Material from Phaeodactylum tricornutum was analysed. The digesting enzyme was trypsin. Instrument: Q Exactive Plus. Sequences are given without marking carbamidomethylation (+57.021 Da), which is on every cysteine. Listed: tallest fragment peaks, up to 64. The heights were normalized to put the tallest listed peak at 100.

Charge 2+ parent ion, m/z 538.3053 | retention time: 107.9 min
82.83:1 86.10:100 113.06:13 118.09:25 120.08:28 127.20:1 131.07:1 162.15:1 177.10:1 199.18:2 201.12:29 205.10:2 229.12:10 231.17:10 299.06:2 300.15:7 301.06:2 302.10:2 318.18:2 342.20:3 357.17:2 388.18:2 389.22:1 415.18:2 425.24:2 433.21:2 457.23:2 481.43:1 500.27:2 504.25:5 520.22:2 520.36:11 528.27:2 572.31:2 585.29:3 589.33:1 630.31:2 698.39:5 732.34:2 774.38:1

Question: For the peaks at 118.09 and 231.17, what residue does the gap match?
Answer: Spacing 113.08 -> leucine or isoleucine (L/I), residue mass 113.08.

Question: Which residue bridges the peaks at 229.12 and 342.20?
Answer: The step is 113.08; leucine or isoleucine (L/I) has residue mass 113.08 and matches it.

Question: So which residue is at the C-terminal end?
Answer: V = valine.

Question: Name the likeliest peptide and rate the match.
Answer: DLLDALGFIV
Certainty: 0.99
Other contenders: none in contention

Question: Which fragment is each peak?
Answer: 118.09 -> y1; 231.17 -> y2; 229.12 -> b2; 342.20 -> b3; 457.23 -> b4; 528.27 -> b5; 201.12 -> a2; 500.27 -> a5; 177.10 -> int. GF-CO; 205.10 -> int. GF; 300.15 -> int. LDA; 318.18 -> int. LGF; 357.17 -> int. DALG; 389.22 -> int. ALGF; 86.10 -> Imm-L/I; 120.08 -> Imm-F

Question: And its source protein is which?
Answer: Helicase-associated domain-containing protein (PTTT1_LOCUS28052, A0A8J9SY80), residues 416 to 425.